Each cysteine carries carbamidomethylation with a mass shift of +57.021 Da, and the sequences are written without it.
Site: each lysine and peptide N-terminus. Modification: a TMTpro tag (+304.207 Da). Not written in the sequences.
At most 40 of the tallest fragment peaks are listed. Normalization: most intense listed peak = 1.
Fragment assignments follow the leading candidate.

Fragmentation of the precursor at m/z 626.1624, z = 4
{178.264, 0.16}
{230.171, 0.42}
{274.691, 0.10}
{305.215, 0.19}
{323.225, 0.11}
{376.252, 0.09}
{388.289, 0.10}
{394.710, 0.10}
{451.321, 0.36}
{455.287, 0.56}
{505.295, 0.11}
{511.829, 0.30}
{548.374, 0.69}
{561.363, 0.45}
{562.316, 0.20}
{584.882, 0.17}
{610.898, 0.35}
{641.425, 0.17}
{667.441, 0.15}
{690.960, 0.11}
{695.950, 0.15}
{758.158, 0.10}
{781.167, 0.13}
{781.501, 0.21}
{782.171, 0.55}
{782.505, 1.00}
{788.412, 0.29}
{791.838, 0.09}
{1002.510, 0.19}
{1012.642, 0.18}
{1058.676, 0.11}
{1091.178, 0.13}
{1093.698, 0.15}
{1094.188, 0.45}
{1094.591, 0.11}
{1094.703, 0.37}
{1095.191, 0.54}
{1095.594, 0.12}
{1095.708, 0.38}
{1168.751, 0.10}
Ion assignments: 305.22 tag ion; 451.32 y1; 455.29 b3^2; 511.83 b4^2; 561.36 b5^2; 584.88 y5^2; 610.90 b6^2; 641.43 y6^2; 667.44 b7^2; 690.96 y7^2; 695.95 b8^2; 1094.70 y4-NH3; 1095.71 y4-NH3 M+1; 1168.75 y5
Candidates:
- GKDIVVLGVEKK 99%
Modifications: only the fixed ones
Molecular formula: C90[13C]28H205N19[15N]8O29
Theoretical neutral mass: 2500.6099 Da
Precursor error: +4.2 ppm
Intensity explained: 37%
Cleavages seen: 7 of 11
Species: Mus musculus
Order taken from the database: G1-D3, V9-K11

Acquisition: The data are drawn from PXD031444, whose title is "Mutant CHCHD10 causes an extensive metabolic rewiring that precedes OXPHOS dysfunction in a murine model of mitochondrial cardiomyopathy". Source species: Mus musculus. The proteins underwent trypsin digestion. These are HCD spectra acquired on Orbitrap Fusion Lumos.